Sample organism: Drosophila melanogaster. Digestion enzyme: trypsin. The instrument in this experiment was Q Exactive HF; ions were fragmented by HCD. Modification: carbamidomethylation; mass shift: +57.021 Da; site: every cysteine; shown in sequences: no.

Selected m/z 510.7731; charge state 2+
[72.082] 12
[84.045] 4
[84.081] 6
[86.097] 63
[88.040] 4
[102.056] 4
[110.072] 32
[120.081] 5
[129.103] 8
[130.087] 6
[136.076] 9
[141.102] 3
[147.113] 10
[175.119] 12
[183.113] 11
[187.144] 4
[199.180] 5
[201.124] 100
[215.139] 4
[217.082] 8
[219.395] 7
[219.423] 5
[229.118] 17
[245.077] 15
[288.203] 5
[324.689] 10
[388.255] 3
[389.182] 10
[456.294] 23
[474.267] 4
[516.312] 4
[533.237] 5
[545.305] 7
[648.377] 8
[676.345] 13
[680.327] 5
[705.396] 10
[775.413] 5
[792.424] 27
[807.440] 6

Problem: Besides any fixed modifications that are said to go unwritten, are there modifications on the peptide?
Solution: No modifications to list.

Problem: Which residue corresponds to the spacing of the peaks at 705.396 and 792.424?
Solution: The gap amounts to 87.028; the matching residue is serine (S) at residue mass 87.032.

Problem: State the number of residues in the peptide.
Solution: Number of residues: 9.

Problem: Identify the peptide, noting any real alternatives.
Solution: DLSGPYQIK
Estimated probability: 99%

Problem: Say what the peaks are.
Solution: {"a2": 201.124, "Imm-L/I": 86.097, "y7": 792.424, "b2": 229.118, "PYQ internal": 389.182, "y5(2+)": 324.689, "y6": 705.396, "y1": 147.113, "Imm-Y": 136.076, "y1-H2O": 129.103, "y5": 648.377, "Imm-K-NH3": 84.081, "y1-NH3": 130.087, "a1": 88.040, "Imm-Q-NH3": 84.045, "y3": 388.255}

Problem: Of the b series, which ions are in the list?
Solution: b2.

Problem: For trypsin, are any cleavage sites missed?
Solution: Count: 0.